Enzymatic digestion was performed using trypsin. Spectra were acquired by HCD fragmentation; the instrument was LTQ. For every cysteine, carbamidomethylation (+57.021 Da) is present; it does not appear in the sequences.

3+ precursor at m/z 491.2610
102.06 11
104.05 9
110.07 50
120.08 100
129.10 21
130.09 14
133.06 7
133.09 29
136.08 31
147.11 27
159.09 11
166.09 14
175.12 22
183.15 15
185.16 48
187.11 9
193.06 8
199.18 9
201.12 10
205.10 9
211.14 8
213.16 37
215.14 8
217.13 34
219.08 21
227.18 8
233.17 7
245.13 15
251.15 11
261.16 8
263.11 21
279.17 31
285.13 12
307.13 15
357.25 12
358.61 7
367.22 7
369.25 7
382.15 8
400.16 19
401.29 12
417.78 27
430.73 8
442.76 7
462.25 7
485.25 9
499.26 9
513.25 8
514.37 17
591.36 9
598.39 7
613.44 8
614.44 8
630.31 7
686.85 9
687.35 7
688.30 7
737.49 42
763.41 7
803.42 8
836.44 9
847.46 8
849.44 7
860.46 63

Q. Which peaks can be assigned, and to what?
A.
- 110.07: imm(H)
- 120.08: imm(F)
- 175.12: y1
- 185.16: a2
- 213.16: b2
- 400.16: internal-DFH
- 430.73: y8(2+)
- 499.26: y9(2+)
- 513.25: internal-LDFH
- 591.36: y5
- 630.31: y11(2+)
- 686.85: y12(2+)
- 763.41: y7
- 860.46: y8

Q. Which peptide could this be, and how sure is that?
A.
  VLDFHPGDAFVVR (prob. 99%)

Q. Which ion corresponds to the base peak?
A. That's imm(F) at m/z 120.08, in other words the immonium ion of phenylalanine.